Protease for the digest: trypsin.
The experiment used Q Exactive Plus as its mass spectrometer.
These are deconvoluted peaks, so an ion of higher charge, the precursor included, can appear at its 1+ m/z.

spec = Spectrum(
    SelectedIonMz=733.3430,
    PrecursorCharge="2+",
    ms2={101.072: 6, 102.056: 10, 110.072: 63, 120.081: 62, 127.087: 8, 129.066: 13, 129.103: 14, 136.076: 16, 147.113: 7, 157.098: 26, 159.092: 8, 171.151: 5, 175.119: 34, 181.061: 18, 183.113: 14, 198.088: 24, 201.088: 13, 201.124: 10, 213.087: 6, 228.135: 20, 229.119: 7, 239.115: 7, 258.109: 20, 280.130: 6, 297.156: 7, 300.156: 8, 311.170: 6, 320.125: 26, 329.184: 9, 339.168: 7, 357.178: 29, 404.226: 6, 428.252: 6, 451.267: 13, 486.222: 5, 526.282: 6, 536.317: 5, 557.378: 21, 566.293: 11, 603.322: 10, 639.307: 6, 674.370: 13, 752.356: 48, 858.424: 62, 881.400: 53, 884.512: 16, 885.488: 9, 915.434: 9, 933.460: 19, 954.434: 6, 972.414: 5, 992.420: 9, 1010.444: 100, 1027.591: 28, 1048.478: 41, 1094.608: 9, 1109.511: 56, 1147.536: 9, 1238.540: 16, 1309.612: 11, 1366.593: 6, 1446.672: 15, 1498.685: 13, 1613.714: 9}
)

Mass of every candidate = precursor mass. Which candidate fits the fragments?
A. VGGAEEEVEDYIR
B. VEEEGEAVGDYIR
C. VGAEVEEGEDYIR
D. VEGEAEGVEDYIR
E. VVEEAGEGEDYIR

Option C.

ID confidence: secure, 99%
Peak annotations: {"y1": 175.119, "y3": 451.267, "y4": 566.293, "y6": 752.356, "y7": 881.400, "y8": 1010.444, "y9": 1109.511, "y10": 1238.540, "b2": 157.098, "b3": 228.135, "b4": 357.178, "y8-H2O": 992.420, "b4-H2O": 339.168, "a2": 129.103, "a4": 329.184, "internal GA-CO": 101.072, "internal GA": 129.066, "internal AE": 201.088, "internal EV-CO": 201.124, "internal EV": 229.119, "internal GAE": 258.109, "internal AEV": 300.156, "immonium E": 102.056, "immonium Y": 136.076}